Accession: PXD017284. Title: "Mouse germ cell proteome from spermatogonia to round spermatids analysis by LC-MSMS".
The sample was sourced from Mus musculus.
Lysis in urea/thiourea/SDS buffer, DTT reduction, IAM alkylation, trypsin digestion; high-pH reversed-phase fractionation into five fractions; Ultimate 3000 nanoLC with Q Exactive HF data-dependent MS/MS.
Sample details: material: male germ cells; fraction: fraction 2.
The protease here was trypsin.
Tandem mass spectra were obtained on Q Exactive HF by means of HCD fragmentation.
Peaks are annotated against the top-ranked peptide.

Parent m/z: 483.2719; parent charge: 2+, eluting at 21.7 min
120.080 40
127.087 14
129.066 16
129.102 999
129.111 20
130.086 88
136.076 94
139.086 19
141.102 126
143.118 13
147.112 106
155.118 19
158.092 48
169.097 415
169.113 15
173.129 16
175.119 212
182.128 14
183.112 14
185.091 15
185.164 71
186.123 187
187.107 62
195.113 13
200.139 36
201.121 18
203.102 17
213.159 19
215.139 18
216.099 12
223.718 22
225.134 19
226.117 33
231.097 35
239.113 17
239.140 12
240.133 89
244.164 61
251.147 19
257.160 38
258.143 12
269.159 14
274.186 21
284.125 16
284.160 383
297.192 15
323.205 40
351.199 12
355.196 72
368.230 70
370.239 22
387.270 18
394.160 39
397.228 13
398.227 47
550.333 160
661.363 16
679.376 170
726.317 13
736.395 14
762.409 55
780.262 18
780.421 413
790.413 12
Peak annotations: 175.119 (y1 +R), 274.186 (y2 +V), 387.270 (y3 +L), 550.333 (y4 +Y), 679.376 (y5 +E), 780.421 (y6 +T), 186.123 (b2 +GK), 158.092 (y1-NH3), 257.160 (y2-NH3), 370.239 (y3-NH3), 661.363 (y5-H2O), 762.409 (y6-H2O), 169.097 (b2-NH3), 269.159 (b3-H2O), 394.160 (TEY internal), 136.076 (imm Y)
Rank 1: GKTEYLVR
Chance of being right: 0.99
Modified residues: none
Elemental formula: C43H72N12O13
Matched intensity: 40%
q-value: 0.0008
Taxon: Mus musculus